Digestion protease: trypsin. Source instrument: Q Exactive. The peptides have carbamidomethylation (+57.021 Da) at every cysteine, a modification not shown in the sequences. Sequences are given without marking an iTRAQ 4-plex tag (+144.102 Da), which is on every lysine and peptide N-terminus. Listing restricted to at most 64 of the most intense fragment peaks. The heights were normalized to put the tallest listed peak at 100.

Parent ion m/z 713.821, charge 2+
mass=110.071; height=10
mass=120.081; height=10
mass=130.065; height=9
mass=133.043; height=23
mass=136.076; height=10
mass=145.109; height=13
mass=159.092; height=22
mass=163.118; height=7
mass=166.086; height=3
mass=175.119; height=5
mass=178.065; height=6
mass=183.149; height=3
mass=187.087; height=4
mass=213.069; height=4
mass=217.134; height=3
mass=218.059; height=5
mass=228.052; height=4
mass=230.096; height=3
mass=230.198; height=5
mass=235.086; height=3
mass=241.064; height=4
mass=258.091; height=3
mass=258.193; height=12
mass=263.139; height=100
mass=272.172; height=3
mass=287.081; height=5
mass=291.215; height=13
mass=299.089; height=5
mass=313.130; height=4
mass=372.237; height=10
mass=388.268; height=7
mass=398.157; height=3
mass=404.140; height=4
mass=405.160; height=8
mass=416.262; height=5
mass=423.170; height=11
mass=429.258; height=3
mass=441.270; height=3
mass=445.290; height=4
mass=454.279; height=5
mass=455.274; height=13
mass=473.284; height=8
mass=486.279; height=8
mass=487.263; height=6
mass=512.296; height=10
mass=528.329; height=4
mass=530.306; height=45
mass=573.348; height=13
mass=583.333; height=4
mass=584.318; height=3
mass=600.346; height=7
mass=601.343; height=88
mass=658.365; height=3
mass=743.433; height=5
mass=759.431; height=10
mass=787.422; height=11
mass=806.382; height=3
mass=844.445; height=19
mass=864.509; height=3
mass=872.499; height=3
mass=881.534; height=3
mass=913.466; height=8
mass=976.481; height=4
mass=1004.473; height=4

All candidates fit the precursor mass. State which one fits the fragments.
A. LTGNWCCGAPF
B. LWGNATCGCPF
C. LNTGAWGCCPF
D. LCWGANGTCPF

Which one? C, LNTGAWGCCPF. The matched b and y ions number 5 for A, 6 for B, 11 for C and 5 for D.

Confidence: 0.99
Assigned peaks:
  120.081 immonium F
  133.043 immonium C(cam)
  145.109 tag ion
  159.092 immonium W
  166.086 y1
  218.059 internal GC
  230.096 internal CP-CO
  230.198 a1
  258.091 internal CP
  258.193 b1
  263.139 y2
  372.237 b2
  404.140 internal WGC
  405.160 y3-H2O
  423.170 y3
  445.290 a3
  455.274 b3-H2O
  473.284 b3
  512.296 b4-H2O
  530.306 b4
  573.348 a5
  583.333 b5-H2O
  584.318 b5-NH3
  601.343 b5
  759.431 a6
  787.422 b6
  844.445 b7
  976.481 a8
  1004.473 b8